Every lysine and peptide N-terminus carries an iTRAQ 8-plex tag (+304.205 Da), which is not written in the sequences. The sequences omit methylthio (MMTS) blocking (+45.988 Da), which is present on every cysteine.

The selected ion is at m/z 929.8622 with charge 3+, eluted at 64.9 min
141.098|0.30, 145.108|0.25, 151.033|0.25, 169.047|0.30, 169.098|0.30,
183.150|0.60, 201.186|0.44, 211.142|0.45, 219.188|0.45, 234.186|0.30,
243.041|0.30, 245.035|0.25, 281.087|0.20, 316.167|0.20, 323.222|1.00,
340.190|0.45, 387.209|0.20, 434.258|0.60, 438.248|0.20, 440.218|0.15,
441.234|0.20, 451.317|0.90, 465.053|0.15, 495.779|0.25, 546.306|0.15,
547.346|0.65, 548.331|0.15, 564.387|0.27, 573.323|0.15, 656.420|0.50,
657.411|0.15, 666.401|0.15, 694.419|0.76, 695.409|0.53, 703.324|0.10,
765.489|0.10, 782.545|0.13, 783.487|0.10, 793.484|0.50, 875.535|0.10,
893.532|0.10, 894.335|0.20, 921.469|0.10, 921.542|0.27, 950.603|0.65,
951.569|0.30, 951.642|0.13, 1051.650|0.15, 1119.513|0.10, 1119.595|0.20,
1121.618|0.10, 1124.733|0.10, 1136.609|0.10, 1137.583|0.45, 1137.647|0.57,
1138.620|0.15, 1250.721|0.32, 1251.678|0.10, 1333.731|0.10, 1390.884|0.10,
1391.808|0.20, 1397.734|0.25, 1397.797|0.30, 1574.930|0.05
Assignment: ELFVQSEIFPLETPAFAIK (confidence 0.90)
Molecular formula: C119[13C]14H207N27[15N]2O35
Monoisotopic mass: 2786.5720 Da
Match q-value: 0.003
From protein: GMP synthase [glutamine-hydrolyzing] (GMPS, P49915)
Protein positions: 47-65
Protein's organism: Homo sapiens
Residues the ladder does not order: S6-I8, P10-E12, P14-I18
What each peak is:
316.167 internal PAF
340.190 internal PLE
387.209 internal PAFA
434.258 b1
441.234 internal PLET
451.317 y1
547.346 b2
694.419 b3
765.489 y4-17
793.484 b4
921.542 b5
950.603 y6
1051.650 y7
1119.595 b7-18
1250.721 b8
1397.797 b9

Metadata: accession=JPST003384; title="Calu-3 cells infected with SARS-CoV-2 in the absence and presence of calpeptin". Organism(s): Homo sapiens. Proteins were digested with trypsin. Source instrument: TripleTOF 5600.